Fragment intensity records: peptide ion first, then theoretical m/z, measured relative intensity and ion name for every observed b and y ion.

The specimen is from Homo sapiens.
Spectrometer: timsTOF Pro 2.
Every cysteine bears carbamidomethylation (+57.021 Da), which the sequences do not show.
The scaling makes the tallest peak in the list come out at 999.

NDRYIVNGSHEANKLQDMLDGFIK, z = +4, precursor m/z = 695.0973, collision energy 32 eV
386.178 | 999 <b3>
464.287 | 716 <y4>
466.733 | 213 <b8++>
579.314 | 387 <y5>
590.308 | 625 <y10++>
692.398 | 290 <y6>
761.394 | 606 <b6>
799.887 | 586 <b14++>
811.416 | 490 <y14++>
823.438 | 361 <y7>
856.429 | 716 <b15++>
875.437 | 625 <b7>
879.946 | 535 <y15++>
920.458 | 793 <b16++>
932.458 | 316 <b8>
938.465 | 470 <y8>
1019.490 | 483 <b9>
1066.524 | 516 <y9>
1157.548 | 580 <b20++>
1285.592 | 58 <b11>

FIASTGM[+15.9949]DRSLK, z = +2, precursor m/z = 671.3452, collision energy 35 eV
261.160 | 573 <b2>
332.197 | 771 <b3>
347.229 | 742 <y3>
503.330 | 579 <y4>
618.357 | 374 <y5>
765.392 | 450 <y6>
822.414 | 999 <y7>
839.360 | 356 <b8>
923.461 | 327 <y8>
1010.494 | 228 <y9>
1081.531 | 683 <y10>
1195.578 | 222 <b11>

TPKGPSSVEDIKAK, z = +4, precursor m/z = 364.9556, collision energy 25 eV
346.245 | 631 <y3>
352.203 | 638 <y6++>
384.224 | 99 <b4>
459.329 | 638 <y4>
537.295 | 737 <y10++>
565.806 | 617 <y11++>
568.309 | 673 <b6>
574.356 | 999 <y5>
655.341 | 652 <b7>
703.398 | 588 <y6>
802.467 | 666 <y7>
883.452 | 418 <b9>

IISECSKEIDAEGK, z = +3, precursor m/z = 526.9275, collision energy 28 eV
404.214 | 153 <y4>
568.766 | 259 <y10++>
632.325 | 142 <y6>
633.288 | 398 <y11++>
676.804 | 999 <y12++>
716.835 | 178 <b13++>
733.346 | 245 <y13++>
761.368 | 367 <y7>
889.463 | 158 <y8>
947.450 | 142 <b8>
976.495 | 117 <y9>
1136.525 | 185 <y10>
1265.568 | 185 <y11>

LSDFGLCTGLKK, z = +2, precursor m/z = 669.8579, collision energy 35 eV
275.208 | 439 <y2>
316.150 | 591 <b3>
445.313 | 443 <y4>
520.240 | 296 <b5>
546.361 | 708 <y5>
633.324 | 300 <b6>
706.392 | 999 <y6>
819.476 | 502 <y7>
876.497 | 457 <y8>
1023.566 | 161 <y9>
1064.508 | 237 <b10>
1138.593 | 372 <y10>
1192.603 | 381 <b11>
1225.625 | 439 <y11>

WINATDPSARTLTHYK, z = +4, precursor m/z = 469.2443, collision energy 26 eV
310.176 | 758 <y2>
447.235 | 975 <y3>
495.280 | 677 <y8++>
538.796 | 725 <y9++>
548.283 | 266 <y4>
587.322 | 999 <y10++>
644.836 | 604 <y11++>
701.325 | 475 <b6>
730.878 | 774 <y13++>
787.900 | 758 <y14++>

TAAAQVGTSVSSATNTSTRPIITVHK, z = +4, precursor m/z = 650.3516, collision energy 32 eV
244.129 | 470 <b3>
284.172 | 423 <y2>
315.166 | 369 <b4>
383.240 | 355 <y3>
443.225 | 474 <b5>
484.288 | 214 <y4>
542.293 | 319 <b6>
576.348 | 514 <y10++>
597.372 | 358 <y5>
599.315 | 243 <b7>
626.872 | 514 <y11++>
683.894 | 416 <y12++>
700.362 | 185 <b8>
734.418 | 369 <y13++>
769.936 | 945 <y14++>
787.394 | 286 <b9>
813.452 | 999 <y15++>
856.968 | 481 <y16++>
886.463 | 539 <b10>
906.502 | 402 <y17++>
950.018 | 449 <y18++>
973.495 | 166 <b11>
1000.542 | 351 <y19++>
1029.053 | 351 <y20++>
1151.690 | 257 <y10>
1252.737 | 250 <y11>
1366.780 | 127 <y12>

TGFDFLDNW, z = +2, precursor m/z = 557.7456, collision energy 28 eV
306.145 | 999 <b3>
319.140 | 759 <y2>
421.172 | 629 <b4>
434.167 | 925 <y3>
547.251 | 860 <y4>
568.240 | 786 <b5>
681.324 | 833 <b6>
796.351 | 860 <b7>
809.346 | 527 <y6>
910.394 | 426 <b8>
1013.436 | 83 <y8>

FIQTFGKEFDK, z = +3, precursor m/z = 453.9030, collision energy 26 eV
362.187 | 999 <y6++>
409.208 | 971 <y3>
476.250 | 598 <b8++>
486.245 | 837 <y8++>
538.251 | 830 <y4>
550.275 | 859 <y9++>
606.817 | 689 <y10++>
666.346 | 450 <y5>
723.367 | 506 <y6>
870.436 | 957 <y7>
971.483 | 633 <y8>
1099.542 | 401 <y9>

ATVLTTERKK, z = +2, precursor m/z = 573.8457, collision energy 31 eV
272.160 | 999 <b3>
486.292 | 829 <b5>
560.352 | 529 <y4>
661.399 | 929 <y5>
762.447 | 879 <y6>
875.531 | 629 <y7>
974.599 | 490 <y8>
1000.579 | 779 <b9>